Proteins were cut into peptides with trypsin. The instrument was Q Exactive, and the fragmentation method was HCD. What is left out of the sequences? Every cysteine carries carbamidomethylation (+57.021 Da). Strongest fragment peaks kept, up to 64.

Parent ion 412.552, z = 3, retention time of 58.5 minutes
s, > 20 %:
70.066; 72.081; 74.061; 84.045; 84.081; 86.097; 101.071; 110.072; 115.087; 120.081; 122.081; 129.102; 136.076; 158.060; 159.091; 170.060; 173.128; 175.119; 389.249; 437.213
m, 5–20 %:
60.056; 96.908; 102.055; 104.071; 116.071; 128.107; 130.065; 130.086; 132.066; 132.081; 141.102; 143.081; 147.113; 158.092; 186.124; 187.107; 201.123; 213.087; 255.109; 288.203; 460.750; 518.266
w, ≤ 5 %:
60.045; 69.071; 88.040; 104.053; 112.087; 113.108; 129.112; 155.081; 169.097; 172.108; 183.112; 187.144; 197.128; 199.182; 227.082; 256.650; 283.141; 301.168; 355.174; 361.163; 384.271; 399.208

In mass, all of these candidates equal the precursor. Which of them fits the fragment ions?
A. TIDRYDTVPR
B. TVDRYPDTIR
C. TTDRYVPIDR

Answer B: TVDRYPDTIR.

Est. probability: 99%
Fragment annotation: 70.066: P immonium | 72.081: V immonium | 74.061: a1 | 86.097: L/I immonium | 88.040: D immonium | 112.087: R-17 immonium | 129.112: R immonium | 136.076: Y immonium | 158.092: y1-17 | 173.128: a2 | 175.119: y1 | 183.112: b2-18 | 186.124: y3-18^2 | 201.123: b2 | 213.087: internal PD | 288.203: y2 | 301.168: y5^2 | 389.249: y3 | 460.750: y7^2 | 518.266: y8^2